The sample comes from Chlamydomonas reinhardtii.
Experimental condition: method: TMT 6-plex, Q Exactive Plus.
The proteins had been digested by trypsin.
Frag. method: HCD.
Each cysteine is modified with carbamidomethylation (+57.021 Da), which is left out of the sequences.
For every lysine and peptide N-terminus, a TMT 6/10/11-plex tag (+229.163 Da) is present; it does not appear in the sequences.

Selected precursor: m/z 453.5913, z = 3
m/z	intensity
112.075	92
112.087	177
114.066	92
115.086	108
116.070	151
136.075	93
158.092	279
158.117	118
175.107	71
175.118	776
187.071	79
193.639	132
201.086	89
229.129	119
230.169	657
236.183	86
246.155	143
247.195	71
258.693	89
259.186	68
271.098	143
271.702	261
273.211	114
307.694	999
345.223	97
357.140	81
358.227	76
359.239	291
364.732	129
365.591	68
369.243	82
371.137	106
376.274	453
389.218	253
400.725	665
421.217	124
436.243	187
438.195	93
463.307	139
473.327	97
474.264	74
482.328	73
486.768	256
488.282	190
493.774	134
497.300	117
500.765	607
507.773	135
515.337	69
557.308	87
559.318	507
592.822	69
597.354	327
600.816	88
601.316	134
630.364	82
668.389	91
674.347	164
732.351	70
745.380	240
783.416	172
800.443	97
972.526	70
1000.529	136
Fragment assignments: 175.118: y1 +R, 246.155: y2 +A, 359.239: y3 +L, 488.282: y4 +E, 559.318: y5 +A, 674.347: y6 +D, 745.380: y7 +A, 193.639: b1²⁺ +R, 307.694: b3²⁺ +LD, 800.443: b5 +AD, 400.725: b5²⁺, 436.243: b6²⁺ +A, 1000.529: b7 +E, 500.765: b7²⁺, 557.308: b8²⁺ +L, 592.822: b9²⁺ +A, 158.092: y1-NH3, 229.129: y2-NH3, 482.328: b2-NH3, 597.354: b3-NH3, 668.389: b4-NH3, 783.416: b5-NH3, 972.526: a7, 187.071: int(DA), 201.086: int(AE), 112.087: imm. R-NH3, 230.169: cleaved tag
Top candidate: RLDADAELAR
Certainty: 99%
Mass error: +0.3 ppm; Species: Chlamydomonas reinhardtii; Measured neutral mass: 1357.752 Da